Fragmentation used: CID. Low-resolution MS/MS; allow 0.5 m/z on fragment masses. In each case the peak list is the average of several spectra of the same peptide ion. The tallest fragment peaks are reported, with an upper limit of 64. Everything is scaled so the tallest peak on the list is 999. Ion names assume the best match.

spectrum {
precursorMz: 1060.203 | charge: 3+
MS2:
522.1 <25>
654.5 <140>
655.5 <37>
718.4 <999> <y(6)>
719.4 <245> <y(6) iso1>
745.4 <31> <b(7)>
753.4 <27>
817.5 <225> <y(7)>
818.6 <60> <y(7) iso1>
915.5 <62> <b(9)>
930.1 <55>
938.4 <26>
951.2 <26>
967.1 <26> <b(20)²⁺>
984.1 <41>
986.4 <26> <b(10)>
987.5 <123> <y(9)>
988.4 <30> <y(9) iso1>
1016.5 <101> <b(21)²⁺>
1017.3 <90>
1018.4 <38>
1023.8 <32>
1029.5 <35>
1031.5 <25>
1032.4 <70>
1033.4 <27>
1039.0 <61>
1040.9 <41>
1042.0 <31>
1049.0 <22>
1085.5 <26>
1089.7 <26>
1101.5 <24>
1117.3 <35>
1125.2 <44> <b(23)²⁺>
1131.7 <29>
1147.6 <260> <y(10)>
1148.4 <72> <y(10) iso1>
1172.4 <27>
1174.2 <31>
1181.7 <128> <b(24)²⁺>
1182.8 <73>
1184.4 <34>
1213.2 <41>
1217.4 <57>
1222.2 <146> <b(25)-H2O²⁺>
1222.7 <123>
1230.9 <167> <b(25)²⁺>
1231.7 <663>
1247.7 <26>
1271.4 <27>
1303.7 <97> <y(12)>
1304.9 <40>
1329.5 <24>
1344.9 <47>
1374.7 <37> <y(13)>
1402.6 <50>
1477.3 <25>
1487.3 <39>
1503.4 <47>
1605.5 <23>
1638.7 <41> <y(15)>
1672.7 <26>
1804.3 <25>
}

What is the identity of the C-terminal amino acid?
Arginine, R.

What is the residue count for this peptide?
31 residues.

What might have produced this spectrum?
IMKGEADAVALDGGLVYTAGVC[Carbamidomethyl]GLVPVM[Oxidation]AER (prob. 99%)